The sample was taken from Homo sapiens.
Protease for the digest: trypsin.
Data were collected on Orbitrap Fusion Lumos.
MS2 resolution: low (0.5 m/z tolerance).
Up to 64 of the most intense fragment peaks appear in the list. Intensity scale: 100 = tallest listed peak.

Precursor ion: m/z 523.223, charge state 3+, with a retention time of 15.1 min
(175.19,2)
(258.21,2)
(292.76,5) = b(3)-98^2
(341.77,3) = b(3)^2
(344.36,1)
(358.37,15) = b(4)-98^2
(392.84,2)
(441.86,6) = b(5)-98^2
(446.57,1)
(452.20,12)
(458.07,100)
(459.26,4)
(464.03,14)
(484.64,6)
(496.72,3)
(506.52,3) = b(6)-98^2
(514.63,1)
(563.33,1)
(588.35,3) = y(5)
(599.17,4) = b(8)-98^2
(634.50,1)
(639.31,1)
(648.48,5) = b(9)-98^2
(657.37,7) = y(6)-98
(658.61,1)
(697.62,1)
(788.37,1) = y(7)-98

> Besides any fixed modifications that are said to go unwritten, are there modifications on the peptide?
Yes. Modification list: a TMT 6/10/11-plex tag on the N-terminus, phosphorylation on S3 and phosphorylation on S5.

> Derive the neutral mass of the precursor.
1566.647 Da, found by subtracting 1.00728 from the m/z and multiplying the difference by 3.

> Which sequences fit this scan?
(tmt)-ERS(ph)MS(ph)ENAVR
Chance of being right: 0.99